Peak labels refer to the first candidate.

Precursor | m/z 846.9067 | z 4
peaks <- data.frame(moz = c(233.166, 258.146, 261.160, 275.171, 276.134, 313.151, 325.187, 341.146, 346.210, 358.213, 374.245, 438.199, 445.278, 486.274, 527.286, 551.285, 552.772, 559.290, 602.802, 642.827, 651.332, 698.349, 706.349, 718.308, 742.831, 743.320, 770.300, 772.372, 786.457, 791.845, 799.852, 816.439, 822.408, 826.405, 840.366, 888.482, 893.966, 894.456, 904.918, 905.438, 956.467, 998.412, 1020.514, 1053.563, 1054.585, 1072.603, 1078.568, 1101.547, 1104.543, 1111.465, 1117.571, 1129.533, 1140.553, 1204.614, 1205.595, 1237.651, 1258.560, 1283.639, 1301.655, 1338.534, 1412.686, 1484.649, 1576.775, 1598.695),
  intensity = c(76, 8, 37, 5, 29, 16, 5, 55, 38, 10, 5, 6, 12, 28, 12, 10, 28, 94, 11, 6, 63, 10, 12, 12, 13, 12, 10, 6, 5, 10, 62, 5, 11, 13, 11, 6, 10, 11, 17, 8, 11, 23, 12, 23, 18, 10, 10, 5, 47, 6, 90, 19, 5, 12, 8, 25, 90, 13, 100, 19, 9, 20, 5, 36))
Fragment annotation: [(233.166, "a2"), (258.146, "y2-17"), (261.160, "b2"), (275.171, "y2"), (276.134, "internal FQ"), (313.151, "internal QPS"), (325.187, "internal NPL"), (341.146, "internal PEN"), (346.210, "y3"), (358.213, "internal PLF"), (374.245, "b3"), (438.199, "internal PENP"), (445.278, "y4"), (486.274, "internal PLFQ"), (527.286, "y10-64(2+)"), (551.285, "internal PENPL"), (559.290, "y10(2+)"), (602.802, "y11(2+)"), (642.827, "y12-17(2+)"), (651.332, "y12(2+)"), (698.349, "internal PENPLF"), (706.349, "y13-18(2+)"), (742.831, "b12(2+)"), (786.457, "y7"), (799.852, "b13(2+)"), (893.966, "y16(2+)"), (904.918, "b15(2+)"), (1020.514, "y9"), (1117.571, "y10"), (1204.614, "y11"), (1237.651, "y12-64"), (1258.560, "b10"), (1283.639, "y12-18"), (1301.655, "y12"), (1412.686, "y13-17"), (1484.649, "b12"), (1576.775, "y14"), (1598.695, "b13")]
First choice: FILDGWHEMEPENPLFQPSPSM[+15.9949]NNLVAQK
ID confidence: 0.99
Modifications: oxidation on M22 | Theoretical neutral mass: 3383.5955 Da | Mass error: +0.7 ppm | Intensity explained: 76% | Cleavages seen: 14 of 28 | Taxon: Mus musculus | Precursor neutral mass: 3383.598 Da | Stretches of unproven order: F1-I2, D4-E10, P11-E12, P14-L15, F16-Q17, S21-M22, N23-L25, Q28-K29

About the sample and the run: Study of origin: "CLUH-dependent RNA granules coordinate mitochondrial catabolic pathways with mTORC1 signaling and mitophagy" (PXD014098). The specimen is from Mus musculus. Sample conditions: material: primary hepatocytes; genotype: liver-specific Cluh knockout. The proteins underwent trypsin digestion. Instrument and fragmentation method: Q Exactive, HCD.